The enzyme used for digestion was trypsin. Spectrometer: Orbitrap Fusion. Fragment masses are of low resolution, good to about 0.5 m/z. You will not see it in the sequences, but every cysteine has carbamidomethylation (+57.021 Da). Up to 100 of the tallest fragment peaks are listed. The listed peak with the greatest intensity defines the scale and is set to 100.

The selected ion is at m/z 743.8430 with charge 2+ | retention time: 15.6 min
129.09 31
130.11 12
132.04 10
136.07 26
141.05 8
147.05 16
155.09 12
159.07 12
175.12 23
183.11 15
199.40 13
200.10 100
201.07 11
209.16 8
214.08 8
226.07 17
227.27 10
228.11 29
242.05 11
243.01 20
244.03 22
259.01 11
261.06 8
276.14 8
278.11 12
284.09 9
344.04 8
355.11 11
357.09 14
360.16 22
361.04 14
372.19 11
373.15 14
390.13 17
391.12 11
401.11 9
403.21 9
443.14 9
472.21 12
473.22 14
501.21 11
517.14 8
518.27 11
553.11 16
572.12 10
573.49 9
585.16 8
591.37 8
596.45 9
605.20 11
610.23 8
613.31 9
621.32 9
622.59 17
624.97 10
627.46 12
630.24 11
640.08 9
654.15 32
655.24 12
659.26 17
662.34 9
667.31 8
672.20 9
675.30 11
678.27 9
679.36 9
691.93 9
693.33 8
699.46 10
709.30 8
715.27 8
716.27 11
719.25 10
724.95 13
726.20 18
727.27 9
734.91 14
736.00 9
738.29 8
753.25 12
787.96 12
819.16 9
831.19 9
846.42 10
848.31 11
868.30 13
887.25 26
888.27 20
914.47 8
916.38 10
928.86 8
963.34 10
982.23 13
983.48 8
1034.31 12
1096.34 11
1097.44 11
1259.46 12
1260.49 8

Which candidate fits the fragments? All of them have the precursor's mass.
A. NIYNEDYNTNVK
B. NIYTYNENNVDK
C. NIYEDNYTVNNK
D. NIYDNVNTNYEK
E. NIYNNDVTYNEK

E. Matched b and y ions stand at 9 for A, 9 for B, 8 for C, 10 for D and 14 for E.

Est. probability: 0.99
Assigned peaks:
129.09 → y1-H2O+
136.07 → immonium Y
147.05 → y1+
200.10 → a2+
228.11 → b2+
259.01 → y2-NH3+
276.14 → y2+
373.15 → b3-H2O+ or y3-NH3+
390.13 → y3+
391.12 → b3+
553.11 → y4+
591.37 → a5+
630.24 → y10++
654.15 → y5+
655.24 → y5+ 13C
716.27 → b6-H2O+
734.91 → prec-H2O++
753.25 → y6+
868.30 → y7+
916.38 → b8-H2O+
982.23 → y8+
1096.34 → y9+
1259.46 → y10+
1260.49 → y10+ 13C